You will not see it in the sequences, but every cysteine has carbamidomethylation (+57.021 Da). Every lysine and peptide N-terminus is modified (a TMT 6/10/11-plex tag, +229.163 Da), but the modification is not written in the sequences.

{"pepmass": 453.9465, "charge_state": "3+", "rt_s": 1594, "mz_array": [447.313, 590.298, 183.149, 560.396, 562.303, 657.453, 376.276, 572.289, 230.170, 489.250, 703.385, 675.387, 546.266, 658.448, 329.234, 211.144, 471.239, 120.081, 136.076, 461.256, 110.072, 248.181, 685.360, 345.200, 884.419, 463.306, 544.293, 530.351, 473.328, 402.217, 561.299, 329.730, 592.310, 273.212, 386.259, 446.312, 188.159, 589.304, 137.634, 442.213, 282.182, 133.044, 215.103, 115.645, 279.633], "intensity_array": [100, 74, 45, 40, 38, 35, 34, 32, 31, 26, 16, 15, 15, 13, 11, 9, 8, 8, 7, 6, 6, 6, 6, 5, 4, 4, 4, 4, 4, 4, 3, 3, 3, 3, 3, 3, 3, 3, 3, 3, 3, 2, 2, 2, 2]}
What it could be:
- DGSTIPIAK	almost certain
Formula: C55[13C]8H108N12[15N]2O18 | Theoretical neutral mass: 1358.8175 Da | Mass error: +0.1 ppm | Explained intensity: 82% | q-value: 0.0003 | Source protein: Beta-Ala-His dipeptidase (CNDP1, Q96KN2) | Position in protein: 447-455 | Order not shown by the fragments: none
Annotated peaks: 376.276 = y1 | 447.313 = y2 | 560.396 = y3 | 657.453 = y4 | 329.234 = y4 2+ | 345.200 = b1 | 402.217 = b2 | 489.250 = b3 | 590.298 = b4 | 703.385 = b5 | 471.239 = b3-H2O | 572.289 = b4-H2O | 685.360 = b5-H2O | 461.256 = a3 | 562.303 = a4 | 675.387 = a5 | 183.149 = IP-CO internal | 211.144 = IP internal | 282.182 = PIA internal | 230.170 = intact tag

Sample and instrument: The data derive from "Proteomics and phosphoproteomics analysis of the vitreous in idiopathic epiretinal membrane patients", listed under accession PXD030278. Species: Homo sapiens. Recorded for this sample: material: vitreous humor. The sample was digested using trypsin. The spectra come from Orbitrap Exploris 480, and fragmentation was by HCD.